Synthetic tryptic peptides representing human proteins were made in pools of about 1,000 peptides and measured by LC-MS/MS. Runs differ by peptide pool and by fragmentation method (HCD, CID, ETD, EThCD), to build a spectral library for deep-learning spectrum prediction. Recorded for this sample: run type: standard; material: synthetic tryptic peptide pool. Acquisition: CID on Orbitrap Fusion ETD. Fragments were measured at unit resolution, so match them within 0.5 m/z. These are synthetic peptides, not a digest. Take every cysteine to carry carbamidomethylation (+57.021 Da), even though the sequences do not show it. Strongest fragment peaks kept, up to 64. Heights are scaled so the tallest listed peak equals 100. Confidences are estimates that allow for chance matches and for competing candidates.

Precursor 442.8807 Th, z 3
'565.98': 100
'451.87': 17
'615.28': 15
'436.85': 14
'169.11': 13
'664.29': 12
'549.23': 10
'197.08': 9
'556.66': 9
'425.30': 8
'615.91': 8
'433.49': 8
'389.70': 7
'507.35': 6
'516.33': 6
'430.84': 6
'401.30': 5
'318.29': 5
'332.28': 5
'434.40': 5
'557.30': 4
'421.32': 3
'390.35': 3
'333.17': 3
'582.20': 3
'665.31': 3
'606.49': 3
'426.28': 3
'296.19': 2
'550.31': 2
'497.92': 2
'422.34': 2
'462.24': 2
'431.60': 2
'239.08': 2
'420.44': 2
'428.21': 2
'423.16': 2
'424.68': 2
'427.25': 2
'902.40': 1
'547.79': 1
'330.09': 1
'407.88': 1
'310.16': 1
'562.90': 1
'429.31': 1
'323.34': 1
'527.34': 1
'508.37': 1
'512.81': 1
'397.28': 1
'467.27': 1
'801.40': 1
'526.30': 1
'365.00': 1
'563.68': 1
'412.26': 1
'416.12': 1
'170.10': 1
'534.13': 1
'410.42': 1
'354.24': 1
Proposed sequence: PVVETHDSEASR
Probability: 99%
Mods: none
Chemical formula: C54H87N17O22
Backbone bonds with an ion: 8 of 11
Observed mass: 1325.620 Da
Peptide ends: one end was not made by the enzyme
Peak assignments:
'565.98': 100 [y10^2]
'451.87': 17 [y8^2]
'615.28': 15 [y11^2]
'436.85': 14 [prec-H2O^3]
'169.11': 13 [a2]
'664.29': 12 [y6]
'549.23': 10 [y5]
'197.08': 9 [b2]
'556.66': 9 [y10-H2O^2]
'425.30': 8 [b4]
'615.91': 8 [?]
'433.49': 8 [?]
'389.70': 7 [b7^2]
'507.35': 6 [y9-H2O^2]
'516.33': 6 [y9^2]
'430.84': 6 [?]
'401.30': 5 [y7^2]
'318.29': 5 [?]
'332.28': 5 [b6^2]
'434.40': 5 [?]
'557.30': 4 [?]
'421.32': 3 [?]
'390.35': 3 [?]
'333.17': 3 [?]
'582.20': 3 [?]
'665.31': 3 [y6 iso1]
'606.49': 3 [?]
'426.28': 3 [b4 iso1]
'296.19': 2 [b3]
'550.31': 2 [y5 iso1]
'497.92': 2 [b9^2]
'422.34': 2 [?]
'462.24': 2 [?]
'431.60': 2 [?]
'239.08': 2 [?]
'420.44': 2 [?]
'428.21': 2 [?]
'423.16': 2 [?]
'424.68': 2 [?]
'427.25': 2 [?]
'902.40': 1 [?]
'547.79': 1 [?]
'330.09': 1 [?]
'407.88': 1 [?]
'310.16': 1 [?]
'562.90': 1 [?]
'429.31': 1 [?]
'323.34': 1 [?]
'527.34': 1 [?]
'508.37': 1 [?]
'512.81': 1 [?]
'397.28': 1 [?]
'467.27': 1 [?]
'801.40': 1 [?]
'526.30': 1 [?]
'365.00': 1 [?]
'563.68': 1 [?]
'412.26': 1 [?]
'416.12': 1 [?]
'170.10': 1 [?]
'534.13': 1 [?]
'410.42': 1 [?]
'354.24': 1 [?]